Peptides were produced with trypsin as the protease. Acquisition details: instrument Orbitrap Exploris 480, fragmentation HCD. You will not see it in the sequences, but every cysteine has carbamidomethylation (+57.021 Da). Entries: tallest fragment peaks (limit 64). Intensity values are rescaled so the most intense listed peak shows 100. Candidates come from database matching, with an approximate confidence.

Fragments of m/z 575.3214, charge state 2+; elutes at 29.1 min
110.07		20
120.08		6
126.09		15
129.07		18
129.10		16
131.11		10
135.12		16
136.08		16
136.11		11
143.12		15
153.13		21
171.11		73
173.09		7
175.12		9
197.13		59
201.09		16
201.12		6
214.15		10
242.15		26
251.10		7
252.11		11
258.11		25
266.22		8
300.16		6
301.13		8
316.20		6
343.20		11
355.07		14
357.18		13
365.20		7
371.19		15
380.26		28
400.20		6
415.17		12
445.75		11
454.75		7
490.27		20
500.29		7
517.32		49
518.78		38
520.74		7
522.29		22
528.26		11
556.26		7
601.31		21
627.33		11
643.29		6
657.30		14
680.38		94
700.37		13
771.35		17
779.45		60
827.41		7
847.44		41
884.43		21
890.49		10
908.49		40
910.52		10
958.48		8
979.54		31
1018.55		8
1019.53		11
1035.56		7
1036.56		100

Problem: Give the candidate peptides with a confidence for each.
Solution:
* IGAEVYHNLK[Label:13C(6)] | 99%

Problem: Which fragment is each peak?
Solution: 153.13 is y1, 266.22 is y2, 380.26 is y3, 517.32 is y4, 680.38 is y5, 779.45 is y6, 908.49 is y7, 454.75 is y7^2, 979.54 is y8, 490.27 is y8^2, 1036.56 is y9, 518.78 is y9^2, 171.11 is b2, 242.15 is b3, 371.19 is b4, 884.43 is b8, 135.12 is y1-18, 136.11 is y1-17, 890.49 is y7-18, 445.75 is y7-18^2, 1018.55 is y9-18, 1019.53 is y9-17, 143.12 is a2, 214.15 is a3, 343.20 is a4, 129.07 is internal GA, 173.09 is internal AE-28, 201.09 is internal AE, 252.11 is internal HN, 258.11 is internal GAE, 300.16 is internal AEV, 301.13 is internal YH, 357.18 is internal GAEV, 365.20 is internal HNL, 400.20 is internal VYH, 415.17 is internal YHN, 528.26 is internal YHNL, 110.07 is imm(H), 136.08 is imm(Y)

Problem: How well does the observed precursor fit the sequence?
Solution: The mass error is -0.3 ppm, as the calculated m/z is 575.3215.

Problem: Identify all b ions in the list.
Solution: b2, b3, b4 and b8.

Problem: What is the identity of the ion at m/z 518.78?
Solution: The peak at m/z 518.78 is the ion y9^2, which here means the last 9 residues (GAEVYHNLK), charge 2+.

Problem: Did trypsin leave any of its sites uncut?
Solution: No, none.